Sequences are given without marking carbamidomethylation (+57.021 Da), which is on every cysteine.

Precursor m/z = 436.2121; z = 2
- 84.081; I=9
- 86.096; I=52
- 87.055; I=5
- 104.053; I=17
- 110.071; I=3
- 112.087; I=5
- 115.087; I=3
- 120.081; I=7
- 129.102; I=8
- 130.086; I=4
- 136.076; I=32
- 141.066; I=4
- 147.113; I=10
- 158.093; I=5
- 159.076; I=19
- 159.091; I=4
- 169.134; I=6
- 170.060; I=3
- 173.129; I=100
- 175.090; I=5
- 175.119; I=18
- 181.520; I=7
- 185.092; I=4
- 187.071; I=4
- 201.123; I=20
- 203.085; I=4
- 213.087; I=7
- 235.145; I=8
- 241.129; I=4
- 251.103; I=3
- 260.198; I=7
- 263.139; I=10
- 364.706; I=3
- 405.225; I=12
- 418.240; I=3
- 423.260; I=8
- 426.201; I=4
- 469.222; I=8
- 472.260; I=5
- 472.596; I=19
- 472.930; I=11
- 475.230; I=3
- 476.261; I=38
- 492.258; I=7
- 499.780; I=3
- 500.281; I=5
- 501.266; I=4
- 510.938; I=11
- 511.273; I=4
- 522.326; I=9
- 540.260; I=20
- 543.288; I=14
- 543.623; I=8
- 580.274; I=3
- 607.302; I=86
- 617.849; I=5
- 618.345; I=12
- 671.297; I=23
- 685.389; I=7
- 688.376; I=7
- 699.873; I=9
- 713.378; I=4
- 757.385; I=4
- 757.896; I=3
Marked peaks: 173.129 is a2; 607.302 is y5-CH4SO; 86.096 is imm L/I; 476.261 is y4-CH4SO; 671.297 is y5; 201.123 is b2; 540.260 is y4; 175.119 is y1; 104.053 is imm M; 405.225 is y3-CH4SO; 469.222 is y3; 120.081 is imm F; 158.093 is y1-NH3; 112.087 is imm R-NH3
Peptide call: SLMAFM[Oxidation]R
Confidence: 99%
Competing matches: none in contention
Modified residues: oxidation on M6; Formula: C37H62N10O10S2; Error: +0.5 ppm; Protein match: Rhoptry neck protein 2 (RON2, B6KV60); Protein positions: 749-755; Species: Toxoplasma gondii; Observed mass: 870.410 Da; Residues the ladder does not order: S1-L2, F5-M6

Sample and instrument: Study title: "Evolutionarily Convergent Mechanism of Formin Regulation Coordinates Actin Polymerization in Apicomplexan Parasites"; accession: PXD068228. Sampled organism(s): Toxoplasma gondii ME49. The sample: strain: ME49; extract: in-gel tryptic digest. Proteolysis: trypsin. For these measurements the instrument was Orbitrap Eclipse.